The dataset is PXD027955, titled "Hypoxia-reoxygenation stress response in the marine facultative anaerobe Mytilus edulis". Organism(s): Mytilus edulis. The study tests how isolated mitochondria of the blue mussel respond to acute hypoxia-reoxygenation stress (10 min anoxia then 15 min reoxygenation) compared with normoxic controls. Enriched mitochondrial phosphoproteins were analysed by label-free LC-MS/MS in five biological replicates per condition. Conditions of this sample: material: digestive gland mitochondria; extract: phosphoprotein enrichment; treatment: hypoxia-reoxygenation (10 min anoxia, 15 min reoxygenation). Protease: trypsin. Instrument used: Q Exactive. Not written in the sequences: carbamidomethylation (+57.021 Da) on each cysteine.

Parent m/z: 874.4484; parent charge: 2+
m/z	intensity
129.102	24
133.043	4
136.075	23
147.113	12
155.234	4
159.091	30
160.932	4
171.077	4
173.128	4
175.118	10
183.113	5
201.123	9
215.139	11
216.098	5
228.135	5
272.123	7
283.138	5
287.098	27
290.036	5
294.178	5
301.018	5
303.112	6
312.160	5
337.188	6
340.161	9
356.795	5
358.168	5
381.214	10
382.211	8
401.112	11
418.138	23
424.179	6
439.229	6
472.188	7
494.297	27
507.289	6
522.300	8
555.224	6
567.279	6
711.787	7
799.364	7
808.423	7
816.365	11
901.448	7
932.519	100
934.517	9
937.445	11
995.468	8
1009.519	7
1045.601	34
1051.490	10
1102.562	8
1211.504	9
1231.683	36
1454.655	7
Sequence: MNGDVWLGPNAVLSFK
Match confidence: 99%
Other possibilities: none found
Calculated monoisotopic mass: 1746.8763 Da
Error: +3.4 ppm
Labelled peaks:
129.102	24	y_1-18
133.043	4	unassigned
136.075	23	unassigned
147.113	12	y_1
155.234	4	unassigned
159.091	30	imm. W
160.932	4	unassigned
171.077	4	unassigned
173.128	4	internal-LS-28
175.118	10	unassigned
183.113	5	internal-LS-18
201.123	9	internal-LS
215.139	11	unassigned
216.098	5	unassigned
228.135	5	unassigned
272.123	7	internal-GDV
283.138	5	internal-PNA
287.098	27	internal-NGD
290.036	5	unassigned
294.178	5	y_2
301.018	5	unassigned
303.112	6	b_3
312.160	5	unassigned
337.188	6	unassigned
340.161	9	internal-GPNA
356.795	5	unassigned
358.168	5	unassigned
381.214	10	y_3
382.211	8	internal-LGPN
401.112	11	b_4-17
418.138	23	b_4
424.179	6	unassigned
439.229	6	unassigned
472.188	7	unassigned
494.297	27	y_4
507.289	6	unassigned
522.300	8	unassigned
555.224	6	unassigned
567.279	6	unassigned
711.787	7	unassigned
799.364	7	unassigned
808.423	7	unassigned
816.365	11	b_7
901.448	7	unassigned
932.519	100	y_9
934.517	9	unassigned
937.445	11	unassigned
995.468	8	unassigned
1009.519	7	unassigned
1045.601	34	y_10
1051.490	10	unassigned
1102.562	8	unassigned
1211.504	9	unassigned
1231.683	36	y_11
1454.655	7	unassigned